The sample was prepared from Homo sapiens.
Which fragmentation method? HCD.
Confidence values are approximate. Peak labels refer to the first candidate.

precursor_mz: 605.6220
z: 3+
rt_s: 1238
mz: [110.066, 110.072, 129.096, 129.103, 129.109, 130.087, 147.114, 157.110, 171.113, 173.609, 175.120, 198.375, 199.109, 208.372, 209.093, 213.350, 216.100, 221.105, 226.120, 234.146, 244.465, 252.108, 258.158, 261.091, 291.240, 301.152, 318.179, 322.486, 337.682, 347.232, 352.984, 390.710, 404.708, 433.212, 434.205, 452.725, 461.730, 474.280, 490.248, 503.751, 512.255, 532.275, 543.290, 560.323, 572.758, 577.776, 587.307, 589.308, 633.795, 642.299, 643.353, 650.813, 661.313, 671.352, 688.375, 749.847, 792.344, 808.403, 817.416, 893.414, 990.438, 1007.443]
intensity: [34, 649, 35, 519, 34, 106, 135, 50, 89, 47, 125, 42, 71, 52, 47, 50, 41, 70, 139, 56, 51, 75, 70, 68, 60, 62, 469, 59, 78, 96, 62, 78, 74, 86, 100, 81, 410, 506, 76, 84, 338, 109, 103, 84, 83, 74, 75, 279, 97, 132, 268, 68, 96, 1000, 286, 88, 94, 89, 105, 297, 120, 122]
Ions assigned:
y1 +K: 147.114
y3 +GN: 318.179
y4 +D: 433.212
y5 +V: 532.275
y6 +E: 661.313
y8 +TM: 893.414
y9 +N: 1007.443
y10++ +H: 572.758
b2 +RT: 258.158
b5 +PTS: 543.290
b6 +Q: 671.352
b7 +H: 808.403
b7++: 404.708
b8++ +N: 461.730
b9++ +T: 512.255
b10++ +M: 577.776
b11++ +E: 642.299
y1-H2O: 129.103
y1-NH3: 130.087
y3-NH3: 301.152
y9-NH3: 990.438
b8-H2O++: 452.725
a6: 643.353
internal-TP-CO: 171.113
internal-TP: 199.109
internal-SQ: 216.100
internal-HN: 252.108
internal-ME: 261.091
imm. H: 110.072
Peptide call: RTPTSQHNTMEVDGNK
Probability: 0.99
Could also be: none
Mods: none | Formula: C72H119N25O28S | Calculated monoisotopic mass: 1813.8377 Da | Precursor mass error: +3.6 ppm | Cleavages seen: 11 of 15 | Protein match: Transcription factor SOX-5 (SOX5, P35711) | Taxon: Homo sapiens | Precursor neutral mass: 1813.844 Da